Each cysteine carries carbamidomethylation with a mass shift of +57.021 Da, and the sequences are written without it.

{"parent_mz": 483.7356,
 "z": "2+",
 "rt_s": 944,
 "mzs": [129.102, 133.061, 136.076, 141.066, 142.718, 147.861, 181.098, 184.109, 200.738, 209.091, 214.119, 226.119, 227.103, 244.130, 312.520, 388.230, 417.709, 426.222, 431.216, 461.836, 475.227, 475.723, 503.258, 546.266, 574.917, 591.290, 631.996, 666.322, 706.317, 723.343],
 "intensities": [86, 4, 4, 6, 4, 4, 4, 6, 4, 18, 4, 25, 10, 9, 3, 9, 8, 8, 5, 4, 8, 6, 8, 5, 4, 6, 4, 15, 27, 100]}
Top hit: DKGYDRVN
Match confidence: very high, 99%
Mods: none | Elemental formula: C40H63N13O15 | Calculated mass: 965.4567 Da | Explained intensity: 59% | Bonds covered: 6 of 7 | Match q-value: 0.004 | Taxon: Trichoplusia ni
Assignments:
mz,ion
133.061,y(1)
136.076,Y immonium
214.119,y(2)-H2O
226.119,b(2)-H2O
227.103,b(2)-NH3
244.130,b(2)
388.230,y(3)
417.709,b(7)++
426.222,y(7)++
475.227,precursor-NH3++
503.258,y(4)
666.322,y(5)
706.317,y(6)-NH3
723.343,y(6)

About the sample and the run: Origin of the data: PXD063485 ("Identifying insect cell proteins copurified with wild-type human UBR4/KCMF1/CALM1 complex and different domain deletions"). This one is from Trichoplusia ni. Sample conditions: strain: High Five cells; material: purified recombinant human UBR4/KCMF1/CALM1 complex with copurified insect proteins; extract: HisTrap affinity and size-exclusion purification. Proteins were proteolysed with Asp-N. The peptide ions were fragmented by HCD; the mass spectrometer was Orbitrap Exploris 480.